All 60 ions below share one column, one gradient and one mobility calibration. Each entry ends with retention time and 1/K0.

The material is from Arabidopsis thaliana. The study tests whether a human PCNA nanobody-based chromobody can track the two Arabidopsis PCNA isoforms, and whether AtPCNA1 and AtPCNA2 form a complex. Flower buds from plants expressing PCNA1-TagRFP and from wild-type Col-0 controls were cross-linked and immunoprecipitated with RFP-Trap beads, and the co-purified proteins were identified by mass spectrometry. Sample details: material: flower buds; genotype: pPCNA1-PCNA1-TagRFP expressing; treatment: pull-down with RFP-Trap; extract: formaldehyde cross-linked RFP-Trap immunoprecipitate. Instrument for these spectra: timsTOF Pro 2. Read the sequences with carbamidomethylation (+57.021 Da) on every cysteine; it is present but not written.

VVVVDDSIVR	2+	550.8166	35.0	0.877
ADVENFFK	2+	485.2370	41.3	0.819
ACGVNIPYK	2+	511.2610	25.3	0.826
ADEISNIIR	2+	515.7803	36.1	0.851
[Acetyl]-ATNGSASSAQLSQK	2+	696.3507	14.8	1.017
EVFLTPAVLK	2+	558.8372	58.7	0.902
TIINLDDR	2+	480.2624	31.2	0.828
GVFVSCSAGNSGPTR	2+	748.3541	20.7	0.981
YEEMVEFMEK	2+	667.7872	46.4	0.946
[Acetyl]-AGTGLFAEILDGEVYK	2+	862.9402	79.8	1.150
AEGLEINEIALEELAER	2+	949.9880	70.8	1.153
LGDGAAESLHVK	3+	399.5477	18.9	0.781
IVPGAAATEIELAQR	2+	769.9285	44.3	1.032
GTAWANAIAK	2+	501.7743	28.9	0.828
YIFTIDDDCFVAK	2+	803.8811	63.9	1.050
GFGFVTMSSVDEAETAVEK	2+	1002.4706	64.6	1.178
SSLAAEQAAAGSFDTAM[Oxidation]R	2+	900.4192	30.9	1.107
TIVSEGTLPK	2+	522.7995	25.2	0.849
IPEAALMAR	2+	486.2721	31.2	0.814
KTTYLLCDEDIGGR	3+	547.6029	33.2	0.806
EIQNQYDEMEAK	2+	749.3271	18.4	1.008
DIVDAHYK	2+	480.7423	16.2	0.855
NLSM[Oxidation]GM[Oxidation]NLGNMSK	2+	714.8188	18.9	0.976
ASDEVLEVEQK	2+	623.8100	22.4	0.917
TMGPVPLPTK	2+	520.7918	36.7	0.839
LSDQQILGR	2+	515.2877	25.1	0.829
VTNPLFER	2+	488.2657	34.1	0.832
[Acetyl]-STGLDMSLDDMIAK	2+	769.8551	69.9	1.083
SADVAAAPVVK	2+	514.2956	19.5	0.832
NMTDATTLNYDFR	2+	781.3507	42.5	1.029
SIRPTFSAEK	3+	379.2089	17.1	0.770
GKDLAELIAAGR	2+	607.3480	41.3	0.927
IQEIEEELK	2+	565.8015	29.1	0.897
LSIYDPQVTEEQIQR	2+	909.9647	46.0	1.109
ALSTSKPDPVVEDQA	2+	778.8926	21.8	1.009
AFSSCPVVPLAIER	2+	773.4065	57.6	1.020
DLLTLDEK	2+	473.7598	39.9	0.826
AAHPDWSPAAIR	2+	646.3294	27.9	0.971
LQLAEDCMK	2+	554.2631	24.8	0.877
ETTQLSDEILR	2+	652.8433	38.0	0.947
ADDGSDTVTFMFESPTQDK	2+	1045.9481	56.2	1.203
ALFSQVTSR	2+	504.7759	30.9	0.830
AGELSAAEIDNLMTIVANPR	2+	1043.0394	76.0	1.221
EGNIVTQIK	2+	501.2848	23.5	0.839
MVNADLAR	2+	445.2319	17.9	0.827
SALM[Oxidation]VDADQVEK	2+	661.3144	23.4	0.947
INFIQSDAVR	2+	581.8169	36.3	0.898
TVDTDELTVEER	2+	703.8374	25.0	0.972
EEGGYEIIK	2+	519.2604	25.5	0.839
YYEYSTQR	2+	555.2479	14.0	0.883
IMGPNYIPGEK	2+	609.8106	32.8	0.902
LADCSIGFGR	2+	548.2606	29.7	0.864
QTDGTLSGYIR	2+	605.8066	29.0	0.923
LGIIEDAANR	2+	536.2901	29.5	0.843
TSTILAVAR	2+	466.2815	30.5	0.807
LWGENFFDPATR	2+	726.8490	65.8	0.975
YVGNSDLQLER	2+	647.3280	25.6	0.936
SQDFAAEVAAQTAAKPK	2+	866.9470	31.2	1.223
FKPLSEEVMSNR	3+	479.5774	29.9	0.783
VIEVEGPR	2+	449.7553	19.2	0.807